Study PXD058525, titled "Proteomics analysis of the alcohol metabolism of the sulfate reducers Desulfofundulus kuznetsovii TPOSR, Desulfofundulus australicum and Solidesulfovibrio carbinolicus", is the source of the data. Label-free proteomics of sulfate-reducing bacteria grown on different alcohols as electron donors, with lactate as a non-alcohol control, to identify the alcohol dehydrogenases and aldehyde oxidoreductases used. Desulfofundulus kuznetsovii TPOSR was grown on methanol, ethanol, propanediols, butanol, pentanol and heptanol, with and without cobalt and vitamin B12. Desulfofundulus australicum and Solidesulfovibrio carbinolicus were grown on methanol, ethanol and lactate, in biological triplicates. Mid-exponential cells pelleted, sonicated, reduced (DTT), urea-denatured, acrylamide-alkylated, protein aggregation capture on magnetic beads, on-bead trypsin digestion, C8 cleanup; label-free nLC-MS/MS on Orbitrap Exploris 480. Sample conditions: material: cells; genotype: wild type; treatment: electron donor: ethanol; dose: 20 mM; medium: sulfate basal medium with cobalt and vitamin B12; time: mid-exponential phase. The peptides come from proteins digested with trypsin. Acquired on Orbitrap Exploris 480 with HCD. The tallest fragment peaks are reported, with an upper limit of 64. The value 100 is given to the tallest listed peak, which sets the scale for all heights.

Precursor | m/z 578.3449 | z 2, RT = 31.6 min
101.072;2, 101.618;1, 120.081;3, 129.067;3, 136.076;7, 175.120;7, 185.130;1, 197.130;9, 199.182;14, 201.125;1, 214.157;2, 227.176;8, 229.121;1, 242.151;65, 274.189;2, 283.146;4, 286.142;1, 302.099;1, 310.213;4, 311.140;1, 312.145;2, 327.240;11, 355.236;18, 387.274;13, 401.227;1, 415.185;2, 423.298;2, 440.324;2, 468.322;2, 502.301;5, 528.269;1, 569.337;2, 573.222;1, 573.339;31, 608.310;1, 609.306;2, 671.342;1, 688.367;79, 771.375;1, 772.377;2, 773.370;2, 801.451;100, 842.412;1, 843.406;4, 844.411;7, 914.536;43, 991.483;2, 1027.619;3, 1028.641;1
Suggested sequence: GALLIDADLVR (near certain)
Molecular formula: C51H90N14O16 | Theoretical neutral mass: 1154.6659 Da | Error: +8.1 ppm | Matched intensity: 88% | Backbone bonds with an ion: 9 of 10 | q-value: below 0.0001 | Measured neutral mass: 1154.675 Da
Peaks accounted for:
101.072;2 = a(2), 101.618;1 = unknown, 120.081;3 = unknown, 129.067;3 = b(2), 136.076;7 = unknown, 175.120;7 = y(1), 185.130;1 = internal AL, 197.130;9 = unknown, 199.182;14 = internal LL-CO, 201.125;1 = internal ID-CO, 214.157;2 = a(3), 227.176;8 = internal LL, 229.121;1 = internal ID, 242.151;65 = b(3), 274.189;2 = y(2), 283.146;4 = unknown, 286.142;1 = unknown, 302.099;1 = internal DAD, 310.213;4 = unknown, 311.140;1 = unknown, 312.145;2 = unknown, 327.240;11 = a(4), 355.236;18 = b(4), 387.274;13 = y(3), 401.227;1 = y(7)++, 415.185;2 = internal IDAD, 423.298;2 = unknown, 440.324;2 = a(5), 468.322;2 = b(5), 502.301;5 = y(4), 528.269;1 = unknown, 569.337;2 = precursor-H2O++, 573.222;1 = unknown, 573.339;31 = y(5), 608.310;1 = unknown, 609.306;2 = unknown, 671.342;1 = y(6)-NH3, 688.367;79 = y(6), 771.375;1 = unknown, 772.377;2 = unknown, 773.370;2 = unknown, 801.451;100 = y(7), 842.412;1 = unknown, 843.406;4 = unknown, 844.411;7 = unknown, 914.536;43 = y(8), 991.483;2 = unknown, 1027.619;3 = y(9), 1028.641;1 = unknown